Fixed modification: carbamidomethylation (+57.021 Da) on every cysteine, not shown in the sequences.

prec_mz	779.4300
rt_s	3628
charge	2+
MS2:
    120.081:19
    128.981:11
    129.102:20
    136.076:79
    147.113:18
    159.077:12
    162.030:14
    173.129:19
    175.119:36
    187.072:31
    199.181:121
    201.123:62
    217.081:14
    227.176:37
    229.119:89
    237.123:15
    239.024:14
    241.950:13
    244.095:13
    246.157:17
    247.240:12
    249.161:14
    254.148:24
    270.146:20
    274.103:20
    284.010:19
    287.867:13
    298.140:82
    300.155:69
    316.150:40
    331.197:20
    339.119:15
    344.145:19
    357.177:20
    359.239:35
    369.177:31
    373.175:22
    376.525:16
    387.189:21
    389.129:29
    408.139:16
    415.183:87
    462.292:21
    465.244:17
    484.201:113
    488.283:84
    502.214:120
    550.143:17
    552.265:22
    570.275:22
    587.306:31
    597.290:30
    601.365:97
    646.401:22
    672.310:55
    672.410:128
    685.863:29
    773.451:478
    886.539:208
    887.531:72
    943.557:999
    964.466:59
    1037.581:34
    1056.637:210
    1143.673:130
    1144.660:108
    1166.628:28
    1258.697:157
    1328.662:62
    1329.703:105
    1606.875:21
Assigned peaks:
y1	175.119
y2	246.157
y3	359.239
y4	488.283
y5	601.365
y6	672.410
y7	773.451
y8	886.539
y9	943.557
y10	1056.637
y11	1143.673
b2	229.119
a2	201.123
Sequences that fit:
1. DIWSLGITAIELAR: 0.90
PTMs: none
Error: -6.9 ppm
Share of listed intensity explained: 54%
Bonds covered: 12 of 13
Protein: Serine/threonine-protein kinase 24 (STK24, Q9Y6E0)
Location: 213-226
Protein's organism: Homo sapiens
Neutral mass: 1556.845 Da

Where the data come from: Species sampled: Homo sapiens. Ions fragmented via HCD.